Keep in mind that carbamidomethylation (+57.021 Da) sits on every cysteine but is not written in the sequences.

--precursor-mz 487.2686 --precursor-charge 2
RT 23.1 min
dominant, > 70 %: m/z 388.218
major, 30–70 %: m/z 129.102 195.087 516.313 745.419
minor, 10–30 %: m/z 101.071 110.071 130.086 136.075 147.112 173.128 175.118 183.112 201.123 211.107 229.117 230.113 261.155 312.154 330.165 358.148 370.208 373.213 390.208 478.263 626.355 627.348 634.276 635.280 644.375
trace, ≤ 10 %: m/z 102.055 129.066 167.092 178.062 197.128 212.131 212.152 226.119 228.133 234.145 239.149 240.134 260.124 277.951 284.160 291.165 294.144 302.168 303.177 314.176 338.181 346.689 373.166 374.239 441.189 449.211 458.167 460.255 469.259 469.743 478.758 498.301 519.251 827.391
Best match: [+27.9949]-SLTQKPGSK, probability 85%; else S[+27.9949]LTQKPGSK, probability 5%
The fragments leave the site open.
Modifications: formylation on the N-terminus
Molecular formula: C41H72N12O15
Calculated monoisotopic mass: 972.5240 Da
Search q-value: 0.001
Observed mass: 972.523 Da
Residues whose order the peaks leave open: S1-L2
Explained peaks, assuming the first: 147.112 is y1 | 234.145 is y2 | 291.165 is y3 | 388.218 is y4 | 516.313 is y5 | 644.375 is y6 | 745.419 is y7 | 373.213 is y7++ | 229.117 is b2 | 330.165 is b3 | 129.102 is y1-H2O | 130.086 is y1-NH3 | 370.208 is y4-H2O | 498.301 is y5-H2O | 626.355 is y6-H2O | 627.348 is y6-NH3 | 314.176 is y6-NH3++ | 211.107 is b2-H2O | 312.154 is b3-H2O | 201.123 is a2 | 302.168 is a3 | 478.263 is parent-H2O++ | 478.758 is parent-NH3++ | 230.113 is internal TQ | 101.071 is immonium Q

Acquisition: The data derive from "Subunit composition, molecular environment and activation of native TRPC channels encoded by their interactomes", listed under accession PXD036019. Species in the dataset: Mus musculus and Rattus norvegicus. Sample conditions: material: brain plasma membrane-enriched fraction; genotype: TRPC1 knockout; treatment: affinity purification with anti-TRPC1 antibodies (1A+1B); extract: solubilised in ComplexioLyte CL-91. Protein cleavage by trypsin.